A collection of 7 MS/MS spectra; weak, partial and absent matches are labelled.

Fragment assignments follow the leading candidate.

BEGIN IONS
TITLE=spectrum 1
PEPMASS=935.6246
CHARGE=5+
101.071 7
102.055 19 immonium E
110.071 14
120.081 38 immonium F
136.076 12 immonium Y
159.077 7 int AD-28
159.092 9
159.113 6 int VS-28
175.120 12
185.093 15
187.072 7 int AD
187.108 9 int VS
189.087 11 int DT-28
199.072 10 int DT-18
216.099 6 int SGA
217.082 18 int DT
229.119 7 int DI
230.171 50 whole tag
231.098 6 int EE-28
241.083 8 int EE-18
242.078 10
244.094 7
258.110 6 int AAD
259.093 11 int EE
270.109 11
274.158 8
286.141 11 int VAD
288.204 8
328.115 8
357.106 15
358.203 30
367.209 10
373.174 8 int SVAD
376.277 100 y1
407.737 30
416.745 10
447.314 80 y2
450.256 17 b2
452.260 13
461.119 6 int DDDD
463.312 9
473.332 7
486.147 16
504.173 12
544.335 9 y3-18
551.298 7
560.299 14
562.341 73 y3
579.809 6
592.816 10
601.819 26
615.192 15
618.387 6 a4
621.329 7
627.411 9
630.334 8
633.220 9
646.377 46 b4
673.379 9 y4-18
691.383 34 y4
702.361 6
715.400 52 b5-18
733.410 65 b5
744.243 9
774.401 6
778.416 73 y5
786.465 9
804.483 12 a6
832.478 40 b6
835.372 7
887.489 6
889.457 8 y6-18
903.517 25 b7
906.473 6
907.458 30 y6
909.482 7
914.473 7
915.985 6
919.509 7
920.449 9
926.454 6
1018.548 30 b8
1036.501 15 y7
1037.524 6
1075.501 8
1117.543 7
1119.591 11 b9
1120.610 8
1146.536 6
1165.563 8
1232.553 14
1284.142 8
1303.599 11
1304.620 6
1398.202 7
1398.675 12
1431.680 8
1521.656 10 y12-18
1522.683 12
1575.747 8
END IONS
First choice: (tmt)-YGPVSVADTT(ph)GSGAADAK(tmt)DDDDIDLFGSDDEEESEDAK(tmt)
Estimated confidence: 0.65
Lower-ranked matches: (tmt)-YGPVSVADTTGS(ph)GAADAK(tmt)DDDDIDLFGSDDEEESEDAK(tmt) [0.15]; (tmt)-YGPVSVADTTGSGAADAK(tmt)DDDDIDLFGS(ph)DDEEESEDAK(tmt) [0.05]
These differ only in where the modification sits.

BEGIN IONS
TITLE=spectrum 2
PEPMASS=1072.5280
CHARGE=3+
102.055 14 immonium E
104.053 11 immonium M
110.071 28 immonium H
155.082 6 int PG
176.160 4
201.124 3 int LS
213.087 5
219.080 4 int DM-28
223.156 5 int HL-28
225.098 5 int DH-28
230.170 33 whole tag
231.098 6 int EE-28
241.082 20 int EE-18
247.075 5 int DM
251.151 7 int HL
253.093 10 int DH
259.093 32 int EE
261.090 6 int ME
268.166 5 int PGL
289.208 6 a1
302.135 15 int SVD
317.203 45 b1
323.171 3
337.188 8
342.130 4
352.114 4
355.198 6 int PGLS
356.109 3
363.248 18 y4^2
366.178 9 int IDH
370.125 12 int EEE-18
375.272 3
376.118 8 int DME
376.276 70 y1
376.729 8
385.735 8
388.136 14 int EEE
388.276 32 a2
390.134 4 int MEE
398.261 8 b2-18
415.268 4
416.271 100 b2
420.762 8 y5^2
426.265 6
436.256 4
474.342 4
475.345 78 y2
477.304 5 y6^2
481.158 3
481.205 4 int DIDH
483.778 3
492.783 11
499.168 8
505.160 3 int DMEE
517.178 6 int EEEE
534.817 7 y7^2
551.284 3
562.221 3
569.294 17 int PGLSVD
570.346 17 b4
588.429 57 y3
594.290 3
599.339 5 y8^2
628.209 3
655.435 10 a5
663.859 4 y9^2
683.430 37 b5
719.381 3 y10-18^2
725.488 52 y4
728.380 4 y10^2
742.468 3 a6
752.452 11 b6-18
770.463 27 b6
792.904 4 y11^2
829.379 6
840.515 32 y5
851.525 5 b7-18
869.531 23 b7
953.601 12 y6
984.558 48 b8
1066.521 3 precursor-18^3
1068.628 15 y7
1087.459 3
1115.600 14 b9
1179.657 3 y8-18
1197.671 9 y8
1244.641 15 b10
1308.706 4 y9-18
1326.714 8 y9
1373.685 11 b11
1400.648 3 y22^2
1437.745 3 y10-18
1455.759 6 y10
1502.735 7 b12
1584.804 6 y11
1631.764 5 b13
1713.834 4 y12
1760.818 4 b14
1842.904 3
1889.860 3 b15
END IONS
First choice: (tmt)-SVPGLSVDMEEEEEEEEDIDHLVK(tmt)
Estimated confidence: 0.99
Bonds covered: 22 of 23

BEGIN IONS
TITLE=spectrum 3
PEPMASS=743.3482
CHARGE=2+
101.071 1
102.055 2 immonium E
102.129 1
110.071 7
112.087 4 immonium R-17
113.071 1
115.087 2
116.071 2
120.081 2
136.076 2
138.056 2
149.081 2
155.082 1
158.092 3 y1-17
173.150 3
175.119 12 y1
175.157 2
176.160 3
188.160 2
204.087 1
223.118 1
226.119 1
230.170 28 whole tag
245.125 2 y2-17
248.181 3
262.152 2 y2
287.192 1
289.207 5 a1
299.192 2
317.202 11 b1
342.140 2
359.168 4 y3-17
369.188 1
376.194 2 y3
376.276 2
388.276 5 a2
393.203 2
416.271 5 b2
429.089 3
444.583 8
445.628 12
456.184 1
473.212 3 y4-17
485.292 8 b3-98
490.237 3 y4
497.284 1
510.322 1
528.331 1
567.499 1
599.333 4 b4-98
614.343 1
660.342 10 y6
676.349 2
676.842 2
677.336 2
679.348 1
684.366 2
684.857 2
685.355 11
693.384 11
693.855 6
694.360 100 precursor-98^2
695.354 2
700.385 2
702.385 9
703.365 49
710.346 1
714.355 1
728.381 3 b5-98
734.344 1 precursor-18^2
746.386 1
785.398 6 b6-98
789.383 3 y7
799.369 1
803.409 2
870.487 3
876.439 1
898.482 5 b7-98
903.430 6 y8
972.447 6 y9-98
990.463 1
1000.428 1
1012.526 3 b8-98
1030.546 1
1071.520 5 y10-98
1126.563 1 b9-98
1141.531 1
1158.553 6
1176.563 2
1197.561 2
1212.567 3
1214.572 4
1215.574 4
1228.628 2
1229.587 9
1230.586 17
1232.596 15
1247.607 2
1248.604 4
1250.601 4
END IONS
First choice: (tmt)-SVS(ph)NEGLNNSR
Estimated confidence: 0.99
Bonds covered: 9 of 10

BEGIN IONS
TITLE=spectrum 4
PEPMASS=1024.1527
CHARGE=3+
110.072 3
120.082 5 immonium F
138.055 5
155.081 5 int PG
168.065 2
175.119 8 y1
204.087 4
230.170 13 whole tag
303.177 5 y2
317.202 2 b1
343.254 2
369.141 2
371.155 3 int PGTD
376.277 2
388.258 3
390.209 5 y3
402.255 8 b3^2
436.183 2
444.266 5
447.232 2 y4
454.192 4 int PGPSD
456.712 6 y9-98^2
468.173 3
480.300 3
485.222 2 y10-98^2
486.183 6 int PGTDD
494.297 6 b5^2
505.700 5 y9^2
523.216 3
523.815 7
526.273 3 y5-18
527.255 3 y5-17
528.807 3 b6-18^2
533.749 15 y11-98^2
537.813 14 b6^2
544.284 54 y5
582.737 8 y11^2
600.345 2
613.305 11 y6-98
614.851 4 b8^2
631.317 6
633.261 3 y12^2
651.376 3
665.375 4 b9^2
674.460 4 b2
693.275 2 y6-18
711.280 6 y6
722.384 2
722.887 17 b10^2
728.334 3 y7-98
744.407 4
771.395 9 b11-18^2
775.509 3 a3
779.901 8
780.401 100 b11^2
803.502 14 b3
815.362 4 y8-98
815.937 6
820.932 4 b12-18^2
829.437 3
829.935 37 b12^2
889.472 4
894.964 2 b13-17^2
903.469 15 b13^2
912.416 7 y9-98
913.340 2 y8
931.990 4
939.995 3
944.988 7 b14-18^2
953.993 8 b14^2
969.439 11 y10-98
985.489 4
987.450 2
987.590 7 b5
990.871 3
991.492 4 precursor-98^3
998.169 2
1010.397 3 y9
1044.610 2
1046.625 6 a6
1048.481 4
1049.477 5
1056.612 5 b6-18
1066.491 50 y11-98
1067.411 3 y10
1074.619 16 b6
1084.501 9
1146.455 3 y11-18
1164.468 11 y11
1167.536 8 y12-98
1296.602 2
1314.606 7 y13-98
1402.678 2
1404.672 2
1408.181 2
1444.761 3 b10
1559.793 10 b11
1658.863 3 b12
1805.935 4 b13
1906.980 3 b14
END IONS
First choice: (tmt)-SK(tmt)EPSSPGTDDVFTPGPSDS(ph)PGSQR
Estimated confidence: 0.98
Bonds covered: 21 of 24

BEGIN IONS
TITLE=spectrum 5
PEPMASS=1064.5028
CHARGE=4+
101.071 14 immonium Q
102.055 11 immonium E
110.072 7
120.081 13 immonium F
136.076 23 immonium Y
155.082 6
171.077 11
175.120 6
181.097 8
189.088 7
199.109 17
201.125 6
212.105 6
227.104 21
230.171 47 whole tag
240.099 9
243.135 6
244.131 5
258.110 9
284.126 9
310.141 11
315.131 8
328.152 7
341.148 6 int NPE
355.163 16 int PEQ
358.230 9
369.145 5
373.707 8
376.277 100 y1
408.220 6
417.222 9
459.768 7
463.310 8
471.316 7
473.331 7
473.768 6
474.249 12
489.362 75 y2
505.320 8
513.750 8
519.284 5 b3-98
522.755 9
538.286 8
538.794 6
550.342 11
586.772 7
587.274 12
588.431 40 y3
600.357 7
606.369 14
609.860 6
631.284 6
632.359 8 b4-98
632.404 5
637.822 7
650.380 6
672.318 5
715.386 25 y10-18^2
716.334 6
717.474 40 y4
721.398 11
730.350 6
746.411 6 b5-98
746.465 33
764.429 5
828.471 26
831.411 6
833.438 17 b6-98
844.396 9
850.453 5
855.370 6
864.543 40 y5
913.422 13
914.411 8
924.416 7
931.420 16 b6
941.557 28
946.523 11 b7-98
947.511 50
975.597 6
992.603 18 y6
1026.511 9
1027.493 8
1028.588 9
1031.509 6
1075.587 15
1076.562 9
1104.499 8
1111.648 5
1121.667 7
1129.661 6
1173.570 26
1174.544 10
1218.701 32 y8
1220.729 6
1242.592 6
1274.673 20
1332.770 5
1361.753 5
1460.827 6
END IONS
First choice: (tmt)-YGS(ph)LNSLESTSSSGIGSYSTQM(ox)SGTDNPEQFEVLK(tmt)
Estimated confidence: 0.90
Bonds covered: 8 of 34

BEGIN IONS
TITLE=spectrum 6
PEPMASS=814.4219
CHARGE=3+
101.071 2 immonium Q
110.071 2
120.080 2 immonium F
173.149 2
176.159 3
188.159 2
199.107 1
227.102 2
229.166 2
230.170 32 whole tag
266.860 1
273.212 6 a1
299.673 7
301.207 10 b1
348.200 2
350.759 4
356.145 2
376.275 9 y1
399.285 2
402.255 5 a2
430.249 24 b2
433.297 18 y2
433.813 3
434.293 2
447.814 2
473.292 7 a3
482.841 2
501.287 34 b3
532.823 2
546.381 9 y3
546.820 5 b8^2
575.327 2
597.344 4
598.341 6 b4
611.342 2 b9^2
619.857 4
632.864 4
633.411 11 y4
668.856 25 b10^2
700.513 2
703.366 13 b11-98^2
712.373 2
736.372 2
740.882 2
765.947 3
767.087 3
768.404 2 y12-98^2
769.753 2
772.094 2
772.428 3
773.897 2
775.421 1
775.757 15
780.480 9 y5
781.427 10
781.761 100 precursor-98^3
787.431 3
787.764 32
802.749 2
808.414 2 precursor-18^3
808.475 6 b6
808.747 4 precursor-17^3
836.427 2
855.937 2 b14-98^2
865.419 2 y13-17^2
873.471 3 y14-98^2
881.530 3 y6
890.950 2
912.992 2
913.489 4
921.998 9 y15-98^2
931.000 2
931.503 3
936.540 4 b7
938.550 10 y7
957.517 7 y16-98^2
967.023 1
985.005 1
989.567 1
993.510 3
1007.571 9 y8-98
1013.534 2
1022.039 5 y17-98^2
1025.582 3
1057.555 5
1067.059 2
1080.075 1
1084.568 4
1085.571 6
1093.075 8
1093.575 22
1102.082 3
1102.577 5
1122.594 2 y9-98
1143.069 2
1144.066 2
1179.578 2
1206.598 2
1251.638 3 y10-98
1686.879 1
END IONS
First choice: (tmt)-AEAPPLQREDS(ph)GTFSLGK(tmt)
Estimated confidence: 0.98
Bonds covered: 16 of 17

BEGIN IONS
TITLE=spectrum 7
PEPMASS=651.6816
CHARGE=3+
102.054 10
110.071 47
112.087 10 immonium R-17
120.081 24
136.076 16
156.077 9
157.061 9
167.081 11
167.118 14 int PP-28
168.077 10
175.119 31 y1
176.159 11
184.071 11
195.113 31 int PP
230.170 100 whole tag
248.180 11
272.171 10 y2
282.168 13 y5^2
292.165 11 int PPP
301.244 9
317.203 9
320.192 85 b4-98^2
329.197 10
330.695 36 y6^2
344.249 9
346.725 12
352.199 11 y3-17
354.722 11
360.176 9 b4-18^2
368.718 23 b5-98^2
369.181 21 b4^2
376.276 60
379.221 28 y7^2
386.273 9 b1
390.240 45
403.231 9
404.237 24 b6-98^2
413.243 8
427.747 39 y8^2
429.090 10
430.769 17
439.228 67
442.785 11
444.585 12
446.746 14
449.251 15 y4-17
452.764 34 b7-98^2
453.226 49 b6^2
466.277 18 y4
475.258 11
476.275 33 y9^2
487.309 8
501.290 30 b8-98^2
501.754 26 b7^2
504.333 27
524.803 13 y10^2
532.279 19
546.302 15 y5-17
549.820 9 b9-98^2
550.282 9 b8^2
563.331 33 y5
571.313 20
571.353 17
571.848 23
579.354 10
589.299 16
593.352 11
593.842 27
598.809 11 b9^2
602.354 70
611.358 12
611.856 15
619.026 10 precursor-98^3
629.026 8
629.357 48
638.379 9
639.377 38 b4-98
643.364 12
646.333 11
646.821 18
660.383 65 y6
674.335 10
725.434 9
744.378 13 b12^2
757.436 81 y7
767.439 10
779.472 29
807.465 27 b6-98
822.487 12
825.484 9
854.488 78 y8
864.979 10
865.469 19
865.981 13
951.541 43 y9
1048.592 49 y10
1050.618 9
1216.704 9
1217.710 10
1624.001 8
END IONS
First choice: (tmt)-RSPS(ph)PAPPPPPPPPPR
Estimated confidence: 0.75
Lower-ranked matches: (tmt)-RS(ph)PSPAPPPPPPPPPR [0.20]
These differ only in where the modification sits.

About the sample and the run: The origin of the sample is Rattus norvegicus. The protein sample was treated with trypsin for digestion. Spectra from LTQ Orbitrap Elite.